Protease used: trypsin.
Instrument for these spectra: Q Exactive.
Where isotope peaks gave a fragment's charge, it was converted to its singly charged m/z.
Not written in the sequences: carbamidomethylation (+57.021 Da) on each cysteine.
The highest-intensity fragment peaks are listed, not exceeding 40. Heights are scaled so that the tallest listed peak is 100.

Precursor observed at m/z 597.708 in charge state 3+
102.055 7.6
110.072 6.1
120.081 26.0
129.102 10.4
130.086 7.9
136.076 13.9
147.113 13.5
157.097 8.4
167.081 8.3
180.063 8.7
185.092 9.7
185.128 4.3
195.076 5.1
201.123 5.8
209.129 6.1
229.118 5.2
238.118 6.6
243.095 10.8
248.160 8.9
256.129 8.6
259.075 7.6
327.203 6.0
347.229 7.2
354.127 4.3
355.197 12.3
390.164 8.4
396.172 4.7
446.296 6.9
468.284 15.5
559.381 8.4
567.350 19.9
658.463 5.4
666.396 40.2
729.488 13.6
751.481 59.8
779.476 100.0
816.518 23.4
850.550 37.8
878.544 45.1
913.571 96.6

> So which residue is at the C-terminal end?
Lysine (K)

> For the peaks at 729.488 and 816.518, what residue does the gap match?
The gap is 87.030, which matches serine (S), residue mass 87.032.

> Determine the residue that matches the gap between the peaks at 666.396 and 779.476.
Gap of 113.080 observed, consistent with residue mass 113.084 for leucine or isoleucine (L/I).

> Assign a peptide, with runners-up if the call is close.
#1 PLRELGLVPSAVLVVTK: 0.99

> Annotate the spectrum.
102.055 → imm. E
129.102 → y1-H2O
130.086 → y1-NH3
147.113 → y1
157.097 → internal PS-CO
167.081 → internal PS-H2O
185.092 → internal PS
201.123 → internal VT
238.118 → internal PSA-H2O
248.160 → y2
256.129 → internal PSA
347.229 → y3
355.197 → internal VPSA
446.296 → y4
468.284 → internal PSAVL
559.381 → y5
567.350 → internal PSAVLV
666.396 → b6
729.488 → y7
751.481 → a7
779.476 → b7
816.518 → y8
850.550 → a8
878.544 → b8
913.571 → y9

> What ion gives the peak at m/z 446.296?
The ion y4 accounts for m/z 446.296: the last 4 residues (VVTK), charge 1+.

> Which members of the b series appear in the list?
b6, b7 and b8.